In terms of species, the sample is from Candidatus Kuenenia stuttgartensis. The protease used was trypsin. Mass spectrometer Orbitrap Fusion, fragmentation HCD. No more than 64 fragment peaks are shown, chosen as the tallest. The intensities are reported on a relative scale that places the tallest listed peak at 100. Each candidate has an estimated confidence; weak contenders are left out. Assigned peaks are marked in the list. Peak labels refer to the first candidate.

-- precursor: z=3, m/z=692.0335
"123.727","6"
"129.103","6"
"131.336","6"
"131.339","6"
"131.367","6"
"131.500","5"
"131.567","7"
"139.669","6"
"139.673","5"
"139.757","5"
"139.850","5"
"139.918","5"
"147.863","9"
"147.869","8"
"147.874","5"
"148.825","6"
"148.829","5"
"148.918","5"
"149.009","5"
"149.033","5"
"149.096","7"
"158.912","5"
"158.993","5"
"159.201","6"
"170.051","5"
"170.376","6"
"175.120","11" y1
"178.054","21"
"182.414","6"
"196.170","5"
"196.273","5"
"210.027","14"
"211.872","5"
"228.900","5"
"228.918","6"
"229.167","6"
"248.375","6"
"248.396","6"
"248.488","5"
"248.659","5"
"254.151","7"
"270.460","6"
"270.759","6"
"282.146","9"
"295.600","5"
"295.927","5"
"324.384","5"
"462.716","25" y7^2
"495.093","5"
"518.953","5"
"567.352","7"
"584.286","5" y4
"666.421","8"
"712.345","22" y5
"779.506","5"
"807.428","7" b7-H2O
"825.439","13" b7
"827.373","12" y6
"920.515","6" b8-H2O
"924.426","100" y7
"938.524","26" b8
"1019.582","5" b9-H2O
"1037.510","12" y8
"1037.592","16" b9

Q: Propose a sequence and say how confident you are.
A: EEIKPLDIVIPDQFFDR (confidence 99%)

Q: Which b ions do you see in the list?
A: b7, b8 and b9.

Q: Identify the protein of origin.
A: Purine nucleoside phosphorylase (mtnP, A0A6G7GQF8, Kuenenia stuttgartiensis), residues 94 to 110; number of other genes with the same peptide: 1.

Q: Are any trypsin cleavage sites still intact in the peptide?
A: None were missed.